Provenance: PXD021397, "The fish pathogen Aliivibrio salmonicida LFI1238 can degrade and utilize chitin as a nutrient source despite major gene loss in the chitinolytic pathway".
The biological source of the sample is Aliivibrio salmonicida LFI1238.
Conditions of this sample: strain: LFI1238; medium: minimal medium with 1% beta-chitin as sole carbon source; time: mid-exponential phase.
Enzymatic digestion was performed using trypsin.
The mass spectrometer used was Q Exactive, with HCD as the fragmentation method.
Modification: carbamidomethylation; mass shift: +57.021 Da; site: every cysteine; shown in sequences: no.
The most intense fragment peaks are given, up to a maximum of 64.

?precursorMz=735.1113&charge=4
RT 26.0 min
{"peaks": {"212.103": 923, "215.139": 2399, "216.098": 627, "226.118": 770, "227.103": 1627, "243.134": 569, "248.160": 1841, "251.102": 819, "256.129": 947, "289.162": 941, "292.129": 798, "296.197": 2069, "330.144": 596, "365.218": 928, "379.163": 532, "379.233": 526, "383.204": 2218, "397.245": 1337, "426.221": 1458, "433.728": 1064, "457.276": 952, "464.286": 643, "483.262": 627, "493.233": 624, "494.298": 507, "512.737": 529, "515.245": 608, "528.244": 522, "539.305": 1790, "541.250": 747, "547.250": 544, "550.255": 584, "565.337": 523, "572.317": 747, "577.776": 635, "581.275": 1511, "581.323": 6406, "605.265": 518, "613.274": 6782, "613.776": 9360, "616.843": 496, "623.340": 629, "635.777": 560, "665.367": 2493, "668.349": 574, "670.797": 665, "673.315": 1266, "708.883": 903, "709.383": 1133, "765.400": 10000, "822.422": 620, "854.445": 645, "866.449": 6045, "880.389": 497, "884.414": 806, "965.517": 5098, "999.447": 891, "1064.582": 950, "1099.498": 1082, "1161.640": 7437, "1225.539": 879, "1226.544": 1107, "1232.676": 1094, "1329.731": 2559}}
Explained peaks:
y2 +NR	289.16
y3 +H	426.22
y4 +I	539.31
y5 +E	668.35
y6 +P	765.40
y6++	383.20
y7 +T	866.45
y7++	433.73
y8 +V	965.52
y8++	483.26
y9 +V	1064.58
y10 +P	1161.64
y10++	581.32
y11 +A	1232.68
y11++	616.84
y12 +P	1329.73
y12++	665.37
y13++ +S	708.88
y16++ +GAY	854.45
b5	515.25
b7 +TG	673.32
b9 +PN	884.41
b10++ +T	493.23
b12 +GG	1099.50
b12++	550.26
y10-H2O++	572.32
b11-H2O++	512.74
b12-H2O++	541.25
b14-NH3++	635.78
b15-H2O++	670.80
b19-NH3++	880.39
PN internal	212.10
NT internal	216.10
PE internal	227.10
YS internal	251.10
TGP internal	256.13
GAY internal	292.13
PVV internal	296.20
PAPV internal	365.22
GAYS internal	379.16
PVVT internal	397.25
PAPVV internal	464.29
PAPVVT internal	565.34
y13++ isotope	709.38
Rank 1: VGDKDTGPNTGGMGAYSPAPVVTPEIHNR (high, 99%)
Modified residues: none | Elemental formula: C125H197N37O43S | Calculated monoisotopic mass: 2936.4087 Da | Precursor mass error: +2.5 ppm | Protein's organism: Aliivibrio salmonicida | Neutral mass: 2936.416 Da
Probably mixed in: ELPEM[+15.9949]NDEFVTK, 2+, precursor 734.33. Ions: b2 243.13, y2 248.16, y4 494.30, y5 623.34, y8 999.45, y10 1225.54